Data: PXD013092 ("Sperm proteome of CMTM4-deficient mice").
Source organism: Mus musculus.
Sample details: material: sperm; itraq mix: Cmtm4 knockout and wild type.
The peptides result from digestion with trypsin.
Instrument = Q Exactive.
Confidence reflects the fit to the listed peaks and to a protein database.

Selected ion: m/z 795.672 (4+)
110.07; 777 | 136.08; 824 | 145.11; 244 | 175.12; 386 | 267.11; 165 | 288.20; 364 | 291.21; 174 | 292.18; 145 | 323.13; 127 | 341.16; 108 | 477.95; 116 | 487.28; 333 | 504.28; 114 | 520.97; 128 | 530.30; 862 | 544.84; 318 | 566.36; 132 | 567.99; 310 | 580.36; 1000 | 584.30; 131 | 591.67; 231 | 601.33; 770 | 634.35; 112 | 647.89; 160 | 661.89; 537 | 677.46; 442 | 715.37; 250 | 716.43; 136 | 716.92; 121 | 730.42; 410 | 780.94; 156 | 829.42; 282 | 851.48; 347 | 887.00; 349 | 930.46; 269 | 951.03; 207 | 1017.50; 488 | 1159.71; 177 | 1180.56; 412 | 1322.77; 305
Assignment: (+144.10)-FIK(+144.10)PLSNAYHELAQVYSTNNPSELR [almost certain]
Molecular formula: C138[13C]6H223N37[15N]2O42
Calculated monoisotopic mass: 3178.6655 Da
Matched intensity: 89%
Backbone bonds with an ion: 19 of 24
Neutral mass: 3178.659 Da
Stretches of unproven order: I2-K3, P4-N7, S22-E23
Peak identities: 175.12 -> y1, 288.20 -> y2, 504.28 -> y4, 601.33 -> y5, 715.37 -> y6, 829.42 -> y7, 930.46 -> y8, 1017.50 -> y9, 1180.56 -> y10, 292.18 -> b1, 677.46 -> b3, 544.84 -> b7²⁺, 1159.71 -> b8, 580.36 -> b8²⁺, 1322.77 -> b9, 661.89 -> b9²⁺, 730.42 -> b10²⁺, 487.28 -> b10³⁺, 530.30 -> b11³⁺, 851.48 -> b12²⁺, 567.99 -> b12³⁺, 887.00 -> b13²⁺, 591.67 -> b13³⁺, 951.03 -> b14²⁺, 634.35 -> b14³⁺, 584.30 -> y5-NH3, 267.11 -> int HE, 110.07 -> imm(H), 136.08 -> imm(Y), 145.11 -> cleaved tag